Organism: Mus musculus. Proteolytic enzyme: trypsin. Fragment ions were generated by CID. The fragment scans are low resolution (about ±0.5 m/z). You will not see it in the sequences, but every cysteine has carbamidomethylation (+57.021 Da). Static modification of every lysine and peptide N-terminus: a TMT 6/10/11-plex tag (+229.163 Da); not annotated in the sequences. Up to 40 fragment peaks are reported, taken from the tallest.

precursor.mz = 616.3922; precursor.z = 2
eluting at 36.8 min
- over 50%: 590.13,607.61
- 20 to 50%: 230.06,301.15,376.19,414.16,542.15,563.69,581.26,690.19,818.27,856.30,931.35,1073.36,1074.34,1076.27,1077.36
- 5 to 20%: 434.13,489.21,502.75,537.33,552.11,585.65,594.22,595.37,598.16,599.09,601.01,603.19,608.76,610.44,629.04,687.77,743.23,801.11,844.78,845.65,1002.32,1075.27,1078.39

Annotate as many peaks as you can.
376.19 [y1 +K], 489.21 [y2 +L], 603.19 [y3 +N], 690.19 [y4 +S], 818.27 [y5 +Q], 931.35 [y6 +L], 301.15 [b1 +A], 414.16 [b2 +L], 542.15 [b3 +Q], 743.23 [b5 +SN], 856.30 [b6 +L], 607.61 [prec-H2O++]

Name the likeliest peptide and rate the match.
ALQSNLK
Est. probability: 0.99
Also possible: -

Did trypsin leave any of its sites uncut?
There are none.

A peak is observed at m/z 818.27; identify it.
The peak at m/z 818.27 comes from y5, that is, the last 5 residues (QSNLK), charge 1+.

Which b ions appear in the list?
b1, b2, b3, b5 and b6.